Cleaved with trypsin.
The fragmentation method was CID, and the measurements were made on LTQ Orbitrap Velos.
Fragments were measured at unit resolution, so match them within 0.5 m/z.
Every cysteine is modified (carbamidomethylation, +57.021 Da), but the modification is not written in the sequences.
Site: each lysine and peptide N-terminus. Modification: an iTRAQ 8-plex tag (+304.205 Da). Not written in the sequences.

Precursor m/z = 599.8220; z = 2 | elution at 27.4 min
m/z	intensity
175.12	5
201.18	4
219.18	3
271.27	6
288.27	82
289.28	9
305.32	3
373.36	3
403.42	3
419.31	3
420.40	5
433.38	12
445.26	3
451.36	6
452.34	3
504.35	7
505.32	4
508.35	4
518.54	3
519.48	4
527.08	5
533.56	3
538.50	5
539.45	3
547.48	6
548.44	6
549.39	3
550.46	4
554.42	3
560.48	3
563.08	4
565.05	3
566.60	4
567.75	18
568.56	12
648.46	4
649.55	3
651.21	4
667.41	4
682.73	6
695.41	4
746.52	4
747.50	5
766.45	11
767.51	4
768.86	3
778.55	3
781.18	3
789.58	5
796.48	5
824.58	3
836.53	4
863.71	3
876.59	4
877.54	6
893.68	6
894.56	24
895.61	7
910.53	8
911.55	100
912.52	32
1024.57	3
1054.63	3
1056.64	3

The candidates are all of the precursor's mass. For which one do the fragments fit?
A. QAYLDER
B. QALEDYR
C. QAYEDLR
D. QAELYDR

C = QAYEDLR.

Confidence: 0.90
Not ruled out: QAYEDIR (0.05)
Annotation, assuming the first: y1 175.12 | y2-NH3 271.27 | y2 288.27 | y3 403.42 | b1 433.38 | b2 504.35 | b3 667.41 | y5 695.41 | y6 766.45 | y6 13C 767.51 | b4-H2O 778.55 | b4 796.48 | b5-NH3 894.56 | b5-NH3 13C 895.61 | b5 911.55 | b5 13C 912.52 | b6 1024.57